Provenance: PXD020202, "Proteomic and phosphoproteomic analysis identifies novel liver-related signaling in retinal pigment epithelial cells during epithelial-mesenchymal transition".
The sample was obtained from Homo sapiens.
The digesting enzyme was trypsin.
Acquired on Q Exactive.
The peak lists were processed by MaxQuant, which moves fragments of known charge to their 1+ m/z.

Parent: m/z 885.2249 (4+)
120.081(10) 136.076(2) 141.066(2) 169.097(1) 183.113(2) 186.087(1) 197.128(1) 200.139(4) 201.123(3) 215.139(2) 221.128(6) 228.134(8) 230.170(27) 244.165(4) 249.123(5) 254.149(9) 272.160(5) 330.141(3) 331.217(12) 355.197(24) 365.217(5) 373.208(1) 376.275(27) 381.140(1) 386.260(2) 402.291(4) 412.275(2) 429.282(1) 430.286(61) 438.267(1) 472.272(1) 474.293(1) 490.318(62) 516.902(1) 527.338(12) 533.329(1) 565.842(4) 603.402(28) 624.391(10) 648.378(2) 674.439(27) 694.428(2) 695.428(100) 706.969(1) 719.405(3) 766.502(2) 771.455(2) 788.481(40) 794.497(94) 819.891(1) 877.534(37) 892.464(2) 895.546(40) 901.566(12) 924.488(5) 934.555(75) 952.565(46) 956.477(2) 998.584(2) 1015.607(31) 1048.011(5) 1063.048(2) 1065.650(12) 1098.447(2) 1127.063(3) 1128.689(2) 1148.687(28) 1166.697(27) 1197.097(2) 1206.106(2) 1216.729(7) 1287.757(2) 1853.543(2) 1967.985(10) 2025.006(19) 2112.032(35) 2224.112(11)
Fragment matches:
y1 +K[+229.1629]: 376.275
y2 +N: 490.318
y3 +I: 603.402
y4 +A: 674.439
y5 +N: 788.481
y6 +L: 901.566
y7 +N: 1015.607
y8 +I: 1128.689
y16: 1967.985
y17 +G: 2025.006
y18 +S: 2112.032
b1 +[+229.1629]-T: 331.217
b2 +V: 430.286
b3 +P: 527.338
b4 +P: 624.391
b5 +A: 695.428
b6 +V: 794.497
b7 +T: 895.546
b8 +G: 952.565
b9 +I: 1065.650
b10 +T: 1166.697
y5-NH3: 771.455
y7-NH3: 998.584
y18-NH3^2+: 1048.011
b2-H2O: 412.275
b7-H2O: 877.534
b8-H2O: 934.555
b10-H2O: 1148.687
a2: 402.291
a6: 766.502
int. PA: 169.097
int. VT-H2O: 183.113
int. GQ: 186.087
int. VP: 197.128
int. IN-CO: 200.139
int. VT: 201.123
int. IT: 215.139
int. TF-CO: 221.128
int. IN: 228.134
int. TF: 249.123
int. AVT-H2O: 254.149
int. AVT: 272.160
int. SGGQ: 330.141
int. VPPA: 365.217
int. TGIT: 373.208
F immonium: 120.081
whole tag: 230.170
Rank 1: [+229.1629]-TVPPAVTGITFLSGGQSEEEASINLNAINK[+229.1629] with a sodium ion in place of a proton (+21.982 Da); the site is not settled
Match probability: 0.90
Protein match: Fructose-bisphosphate aldolase A (ALDOA, P04075)
Protein positions: 260-289